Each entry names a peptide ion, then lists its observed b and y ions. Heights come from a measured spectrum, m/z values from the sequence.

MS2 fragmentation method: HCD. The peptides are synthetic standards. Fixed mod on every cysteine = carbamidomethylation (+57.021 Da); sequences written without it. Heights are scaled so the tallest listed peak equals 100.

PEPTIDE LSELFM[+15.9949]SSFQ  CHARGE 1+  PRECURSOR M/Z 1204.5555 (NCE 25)
147.076 4 y1
201.123 4 b2
294.145 7 y2
330.166 26 b3
381.177 5 y3
443.250 22 b4
468.209 11 y4
590.318 42 b5
615.244 100 y5
737.354 95 b6
762.313 99 y6
824.386 61 b7
875.397 70 y7
911.418 64 b8
1004.439 20 y8
1058.486 64 b9
1091.471 5 y9

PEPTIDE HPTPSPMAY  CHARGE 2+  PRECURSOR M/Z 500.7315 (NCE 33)
182.081 100 y1
235.119 24 b2
253.118 35 y2
260.629 2 b5++
309.156 9 b6++
336.167 7 b3
374.676 1 b7++
481.212 2 y4
520.251 53 b5
748.345 49 b7
819.382 28 b8

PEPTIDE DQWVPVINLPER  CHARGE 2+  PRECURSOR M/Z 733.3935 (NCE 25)
244.093 27 b2
401.214 4 y3
430.172 57 b3
469.277 8 y8++
514.298 1 y4
518.811 2 y9++
529.241 24 b4
628.341 3 y5
741.425 2 y6
937.547 100 y8
1036.615 8 y9
1222.694 4 y10

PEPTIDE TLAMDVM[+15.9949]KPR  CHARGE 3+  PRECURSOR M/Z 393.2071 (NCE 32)
175.119 21 y1
215.139 51 b2
272.172 70 y2
274.155 14 y4++
286.176 5 b3
323.689 29 y5++
381.202 41 y6++
400.267 53 y3
446.723 55 y7++
482.241 51 y8++
538.783 4 y9++
547.302 62 y4
646.370 39 y5
761.397 100 y6
892.438 13 y7
963.475 3 y8

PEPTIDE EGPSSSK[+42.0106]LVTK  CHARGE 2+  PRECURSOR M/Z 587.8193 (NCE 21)
147.113 11 y1
187.071 2 b2
248.160 41 y2
347.229 18 y3
371.156 3 b4
458.188 3 b5
460.313 13 y4
494.787 100 y9++
523.298 13 y10++
630.419 14 y5
715.326 1 b7
717.451 52 y6
804.483 36 y7
828.410 2 b8
891.515 11 y8
927.478 7 b9
988.567 4 y9
1028.526 3 b10

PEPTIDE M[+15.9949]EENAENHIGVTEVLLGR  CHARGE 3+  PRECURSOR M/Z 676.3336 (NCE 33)
175.119 5 y1
232.140 8 y2
277.085 15 b2
345.224 8 y3
406.128 8 b3
458.309 14 y4
486.180 6 b8++
520.171 2 b4
557.377 17 y5
591.208 3 b5
597.354 6 y11++
654.375 4 y12++
686.420 12 y6
718.896 3 y13++
754.415 6 y14++
787.467 26 y7
811.436 12 y15++
834.293 4 b7
875.958 12 y16++
886.536 9 y8
940.479 6 y17++
943.557 100 y9
971.352 2 b8
1056.641 23 y10
1193.700 4 y11
1307.743 2 y12

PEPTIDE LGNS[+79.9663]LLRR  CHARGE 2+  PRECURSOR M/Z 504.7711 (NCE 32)
171.113 22 b2
175.119 100 y1
279.198 21 y4++
285.156 7 b3
331.220 11 y2
444.304 14 y3
448.229 32 y7++
557.388 9 y4

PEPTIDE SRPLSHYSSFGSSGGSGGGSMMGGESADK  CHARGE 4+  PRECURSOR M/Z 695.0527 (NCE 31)
147.113 5 y1
244.140 6 b2
262.140 11 y2
333.177 7 y3
339.688 7 b6++
397.671 4 y8++
420.209 18 y4
421.219 9 b7++
454.277 3 b4
463.191 2 y9++
464.735 9 b8++
508.251 8 b9++
541.309 6 b5
549.251 5 y5
551.253 2 b17+++
570.261 4 b18+++
581.786 6 b10++
606.273 24 y6
610.296 16 b11++
653.812 12 b12++
663.294 100 y7
678.368 14 b6
697.328 7 b13++
725.839 10 b14++
754.350 19 b15++
794.335 69 y8
797.866 12 b16++
826.377 9 b17++
841.432 9 b7
854.887 10 b18++
883.398 16 b19++
925.375 21 y9
926.914 22 b20++
992.434 7 b21++
1012.407 8 y10
1015.496 4 b9
1069.429 7 y11
1126.450 7 y12
1162.564 5 b10
1183.472 5 y13
1219.585 3 b11
1306.617 2 b12
1393.650 2 b13

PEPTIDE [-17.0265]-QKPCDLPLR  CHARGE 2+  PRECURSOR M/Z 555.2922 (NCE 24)
175.119 11 y1
240.134 42 b2
337.187 3 b3
385.256 25 y3
435.729 100 y7++
497.218 5 b4
498.340 20 y4
612.245 13 b5
613.367 10 y5
725.329 9 b6
773.397 7 y6
870.450 37 y7
935.466 2 b8

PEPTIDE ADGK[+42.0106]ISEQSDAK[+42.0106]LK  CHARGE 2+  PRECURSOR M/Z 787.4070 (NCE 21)
147.113 8 y1
260.197 9 y2
414.198 41 b4
430.302 7 y3
501.340 5 y4
527.282 38 b5
580.812 1 y10++
614.314 6 b6
616.366 5 y5
657.812 1 b12++
665.864 5 y11++
694.375 16 y12++
703.398 17 y6
743.357 7 b7
831.457 17 y7
871.416 6 b8
958.448 3 b9
960.500 16 y8
1047.532 100 y9
1073.475 1 b10
1144.512 3 b11
1160.616 44 y10
1314.617 8 b12
1427.701 5 b13

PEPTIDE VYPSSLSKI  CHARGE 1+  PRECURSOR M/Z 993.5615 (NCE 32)
260.197 12 y2
263.139 11 b2
347.229 20 y3
460.313 9 y4
534.256 3 b5
547.345 11 y5
634.377 5 y6
647.340 9 b6
731.430 100 y7
734.372 4 b7
862.467 5 b8
894.493 13 y8

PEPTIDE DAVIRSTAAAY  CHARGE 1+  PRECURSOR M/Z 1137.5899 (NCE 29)
187.071 4 b2
286.140 16 b3
399.224 7 b4
555.325 18 b5
642.357 4 b6
739.373 4 y7
743.405 3 b7
814.442 3 b8
852.457 2 y8
885.479 6 b9
951.526 3 y9
956.516 15 b10
1022.563 100 y10

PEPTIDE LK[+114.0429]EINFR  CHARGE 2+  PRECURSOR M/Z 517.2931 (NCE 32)
175.119 5 y1
322.187 6 y2
356.229 5 b2
436.230 13 y3
460.751 19 y6++
485.272 6 b3
549.314 26 y4
678.357 100 y5
920.495 26 y6